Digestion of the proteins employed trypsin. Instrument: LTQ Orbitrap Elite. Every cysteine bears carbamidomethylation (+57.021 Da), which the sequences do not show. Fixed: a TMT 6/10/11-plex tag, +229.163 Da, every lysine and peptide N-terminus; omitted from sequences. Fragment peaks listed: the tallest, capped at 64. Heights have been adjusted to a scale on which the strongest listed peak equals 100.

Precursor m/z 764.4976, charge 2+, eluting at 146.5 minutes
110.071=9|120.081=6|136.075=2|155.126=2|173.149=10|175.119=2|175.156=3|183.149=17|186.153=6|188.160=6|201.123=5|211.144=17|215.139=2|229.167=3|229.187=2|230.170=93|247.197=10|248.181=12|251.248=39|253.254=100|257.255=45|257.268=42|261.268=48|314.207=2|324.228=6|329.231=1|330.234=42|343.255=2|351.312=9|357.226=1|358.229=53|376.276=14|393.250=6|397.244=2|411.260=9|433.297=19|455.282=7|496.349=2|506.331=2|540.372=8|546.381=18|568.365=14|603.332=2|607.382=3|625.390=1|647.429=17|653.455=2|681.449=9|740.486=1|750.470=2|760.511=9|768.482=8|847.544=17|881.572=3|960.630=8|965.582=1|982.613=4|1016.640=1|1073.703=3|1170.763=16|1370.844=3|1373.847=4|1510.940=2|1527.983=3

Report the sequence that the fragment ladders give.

The precursor has m/z 764.4976 and charge 2+, which gives a neutral mass of 1526.981 Da.

y ladder as read from the C-terminus, with water plus a proton (19.018) as the base:
y1 376.276: +357.258 = K(+229.16)
y2 433.297: +57.021 = G
y3 546.381: +113.084 = L/I
y4 647.429: +101.048 = T
y5 760.511: +113.082 = L/I
y6 847.544: +87.033 = S
y7 960.630: +113.086 = L/I
y8 1073.703: +113.073 = L/I
y9 1170.763: +97.060 = P
Remainder from the last y ion to MH+: 357.22 = Q with the terminal +229.16

Starting from a proton (1.007), the b series reads from the N-terminus:
b1 358.229: +357.222 = Q with the terminal +229.16
b2 455.282: +97.053 = P
b3 568.365: +113.083 = L/I
b4 681.449: +113.084 = L/I
b5 768.482: +87.033 = S
b6 881.572: +113.090 = L/I
b7 982.613: +101.041 = T
Spacing between the final b ion and MH+ minus water: 527.36 = a stretch of undetermined residues

This spectrum was matched to QPLLSLTLGK, which has a computed mass of 1526.980 Da. The masses do not tell L from I, so that choice is not read from the ladders.

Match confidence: 0.99
Marked peaks:
| m/z | ion |
|---|---|
| 376.276 | y_1 |
| 433.297 | y_2 |
| 546.381 | y_3 |
| 647.429 | y_4 |
| 760.511 | y_5 |
| 847.544 | y_6 |
| 960.630 | y_7 |
| 1073.703 | y_8 |
| 1170.763 | y_9 |
| 358.229 | b_1 |
| 455.282 | b_2 |
| 568.365 | b_3 |
| 681.449 | b_4 |
| 768.482 | b_5 |
| 881.572 | b_6 |
| 982.613 | b_7 |
| 750.470 | b_5-H2O |
| 965.582 | b_7-NH3 |
| 330.234 | a_1 |
| 540.372 | a_3 |
| 653.455 | a_4 |
| 740.486 | a_5 |
| 1527.983 | precursor |
| 314.207 | internal LLS |
| 324.228 | internal PLL |
| 411.260 | internal PLLS |
| 625.390 | internal PLLSLT |
| 230.170 | cleaved tag |